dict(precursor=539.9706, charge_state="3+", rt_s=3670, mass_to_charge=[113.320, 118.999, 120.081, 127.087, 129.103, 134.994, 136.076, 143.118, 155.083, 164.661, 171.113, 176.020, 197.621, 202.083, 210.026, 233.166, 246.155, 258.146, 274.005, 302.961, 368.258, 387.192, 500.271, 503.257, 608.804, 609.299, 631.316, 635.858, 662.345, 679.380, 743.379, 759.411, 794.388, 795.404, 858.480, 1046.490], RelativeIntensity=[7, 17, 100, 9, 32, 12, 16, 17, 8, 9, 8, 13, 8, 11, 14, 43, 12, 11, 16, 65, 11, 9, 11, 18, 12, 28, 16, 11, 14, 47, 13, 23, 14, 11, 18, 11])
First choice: FLSGLELVKQGAEAR
Match confidence: almost certain, 99%
Modifications: none | Elemental formula: C72H120N20O22 | Calculated monoisotopic mass: 1616.8886 Da | Error: +0.8 ppm | Share of listed intensity explained: 46% | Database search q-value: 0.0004 | Organism: Homo sapiens | Residues whose order the peaks leave open: F1-L2, G4-L7, G11-E13, A14-R15
Fragment assignments: {"immonium F": 120.081, "internal-GL-CO": 143.118, "internal-GL": 171.113, "a2": 233.166, "y2": 246.155, "internal-LSG": 258.146, "y5": 503.257, "y6": 631.316, "y12²⁺": 635.858, "y13²⁺": 679.380, "y7": 759.411, "y8": 858.480}

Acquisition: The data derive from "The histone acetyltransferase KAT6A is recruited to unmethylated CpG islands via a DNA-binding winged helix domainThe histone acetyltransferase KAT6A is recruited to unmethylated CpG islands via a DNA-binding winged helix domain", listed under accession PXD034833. Species of origin: Homo sapiens. The sample: strain: HEK293; material: cells; extract: FLAG immunoprecipitation. Digest: trypsin. Mass spectrometer: Q Exactive HF. Fragmentation method: HCD.